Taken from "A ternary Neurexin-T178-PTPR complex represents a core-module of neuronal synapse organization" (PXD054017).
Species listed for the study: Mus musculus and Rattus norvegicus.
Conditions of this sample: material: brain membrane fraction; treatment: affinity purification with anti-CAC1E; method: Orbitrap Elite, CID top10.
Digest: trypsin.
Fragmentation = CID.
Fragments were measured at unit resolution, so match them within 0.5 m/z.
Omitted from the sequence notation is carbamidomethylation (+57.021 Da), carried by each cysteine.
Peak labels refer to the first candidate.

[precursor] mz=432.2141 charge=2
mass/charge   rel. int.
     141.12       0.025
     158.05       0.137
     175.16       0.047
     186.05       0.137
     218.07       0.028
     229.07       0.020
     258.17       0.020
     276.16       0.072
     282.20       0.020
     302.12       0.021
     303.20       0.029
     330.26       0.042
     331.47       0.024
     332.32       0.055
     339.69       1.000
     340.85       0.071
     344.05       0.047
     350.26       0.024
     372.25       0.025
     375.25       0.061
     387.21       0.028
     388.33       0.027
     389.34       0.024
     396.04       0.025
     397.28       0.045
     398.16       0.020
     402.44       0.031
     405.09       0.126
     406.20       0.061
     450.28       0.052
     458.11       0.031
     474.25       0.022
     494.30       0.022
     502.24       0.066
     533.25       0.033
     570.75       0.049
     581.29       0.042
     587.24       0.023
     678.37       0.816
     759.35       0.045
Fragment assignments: 158.05 a2 or y1-NH3, 175.16 y1, 186.05 b2, 303.20 y2, 339.69 y5 2+, 375.25 y6 2+, 450.28 y3, 533.25 a5, 581.29 y4, 678.37 y5
Suggested sequence: NAPMFQR
Chance of being right: 99%
Mods: none | Calculated monoisotopic mass: 862.4120 Da | Cleavages seen: 6 of 6 | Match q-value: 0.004 | Observed mass: 862.414 Da